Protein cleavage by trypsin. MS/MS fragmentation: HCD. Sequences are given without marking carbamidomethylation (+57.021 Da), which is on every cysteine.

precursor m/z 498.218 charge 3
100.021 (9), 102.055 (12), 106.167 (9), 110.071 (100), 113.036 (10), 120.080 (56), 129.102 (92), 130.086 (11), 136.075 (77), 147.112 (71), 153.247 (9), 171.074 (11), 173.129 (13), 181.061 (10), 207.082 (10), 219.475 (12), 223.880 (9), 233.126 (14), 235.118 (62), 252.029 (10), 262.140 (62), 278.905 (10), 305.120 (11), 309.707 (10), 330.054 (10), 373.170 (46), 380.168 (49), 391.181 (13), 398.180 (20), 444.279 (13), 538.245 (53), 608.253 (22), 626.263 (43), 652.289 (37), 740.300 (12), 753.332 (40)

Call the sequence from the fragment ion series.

Precursor m/z 498.218 at 3+ works out to 1491.632 Da neutral mass.

y-ion ladder, read starting at the C-terminus, from H2O plus a proton (19.018):
y1 147.112: +128.094 = K
y2 262.140: +115.028 = D
y3 391.181: +129.041 = E
y4 538.245: +147.064 = F
y5 652.289: +114.044 = N
y6 753.332: +101.043 = T
Taking the last y ion from MH+ leaves 739.31 = an open gap

Here is the b series, read from the N-terminus and starting from a proton (1.007):
b2 235.118: +234.111 = a gap that may be A + Y, or F + S, or H + P (this step gives no order)
b3 398.180: +163.062 = Y
b5 626.263: +228.083 = a gap that may be M + P, or N + N (this step gives no order)
b6 740.300: +114.037 = N

Result: [gap 234.111]Y[gap 228.083]NTNFEDK, incomplete where a mass is shown.

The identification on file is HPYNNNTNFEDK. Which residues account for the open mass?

234.111 = HP (calculated 234.112)
228.083 = NN (calculated 228.086)
Whole peptide: calculated 1491.638 Da, measured 1491.632.

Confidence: very high, 99%
Fragment assignments: {"y1": 147.112, "y2": 262.140, "y3": 391.181, "y4": 538.245, "y5": 652.289, "y6": 753.332, "b2": 235.118, "b3": 398.180, "b5": 626.263, "b6": 740.300, "y1-H2O": 129.102, "y1-NH3": 130.086, "y3-H2O": 373.170, "b3-H2O": 380.168, "b5-H2O": 608.253, "b5-NH3^2": 305.120, "imm(E)": 102.055, "imm(H)": 110.071, "imm(F)": 120.080, "imm(Y)": 136.075}